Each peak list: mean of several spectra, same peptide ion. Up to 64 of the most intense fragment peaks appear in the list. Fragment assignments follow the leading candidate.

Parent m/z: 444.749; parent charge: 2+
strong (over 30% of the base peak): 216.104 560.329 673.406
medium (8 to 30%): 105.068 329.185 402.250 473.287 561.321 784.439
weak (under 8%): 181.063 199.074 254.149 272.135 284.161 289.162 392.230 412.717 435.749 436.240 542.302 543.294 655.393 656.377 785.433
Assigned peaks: 673.406 y6; 473.287 y4; 402.250 y3; 784.439 y7-NH3; 329.185 b3; 199.074 b2-NH3; 655.393 y6-H2O; 436.240 precursor-NH3++; 289.162 y2; 656.377 y6-NH3; 392.230 y7-H2O++; 272.135 y2-NH3; 543.294 y5-NH3; 435.749 precursor-H2O++; 785.433 y7-NH3 iso1
ID: SQLSAINR (almost certain)
PTMs: none
Formula: C36H65N13O13
Monoisotopic mass: 887.4825 Da
Share of listed intensity explained: 60%
Backbone bonds with an ion: 5 of 7

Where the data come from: Sample: Zea mays. The fragmentation method was CID.